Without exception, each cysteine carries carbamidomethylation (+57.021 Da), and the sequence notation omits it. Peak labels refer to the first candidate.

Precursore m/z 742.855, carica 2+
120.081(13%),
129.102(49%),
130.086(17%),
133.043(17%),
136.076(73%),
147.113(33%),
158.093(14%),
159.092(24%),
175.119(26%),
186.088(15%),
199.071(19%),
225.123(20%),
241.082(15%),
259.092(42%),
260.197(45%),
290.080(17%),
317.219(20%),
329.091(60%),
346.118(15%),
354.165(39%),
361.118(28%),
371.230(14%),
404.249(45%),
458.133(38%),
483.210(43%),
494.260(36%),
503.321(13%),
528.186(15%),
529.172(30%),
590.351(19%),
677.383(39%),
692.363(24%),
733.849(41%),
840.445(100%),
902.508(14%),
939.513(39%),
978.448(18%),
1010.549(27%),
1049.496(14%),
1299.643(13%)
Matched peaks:
| m/z | ion |
|---|---|
| 147.113 | y(1) +K |
| 260.197 | y(2) +L |
| 317.219 | y(3) +G |
| 404.249 | y(4) +S |
| 503.321 | y(5) +V |
| 590.351 | y(6) +S |
| 677.383 | y(7) +S |
| 840.445 | y(8) +Y |
| 939.513 | y(9) +V |
| 1010.549 | y(10) +A |
| 186.088 | b(2) +QG |
| 346.118 | b(3) +C |
| 129.102 | y(1)-H2O |
| 130.086 | y(1)-NH3 |
| 329.091 | b(3)-NH3 |
| 458.133 | b(4)-NH3 |
| 528.186 | b(5)-H2O |
| 529.172 | b(5)-NH3 |
| 158.093 | a(2) |
| 733.849 | p-H2O^2+ |
| 290.080 | internal CE |
| 361.118 | internal CEA |
| 133.043 | immonium C(cam) |
| 136.076 | immonium Y |
Ranked matches:
1) QGCEAVYSSVSGLK: 99%
PTMs: only the fixed ones; Formula: C62H101N17O23S; Calculated mass: 1483.6977 Da; Explained intensity: 68%; Bonds covered: 12 of 13; Organism: Homo sapiens; Stretches of unproven order: Q1-G2

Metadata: The sample material stems from Homo sapiens. Experimental condition: clinical group: histologically normal; time: adult; material: CD8+ T cells; extract: SDS-PAGE gel protein fractionation; method: gel fractionation, LTQ Orbitrap Elite; fraction: 13. The experiment used HCD for fragmentation.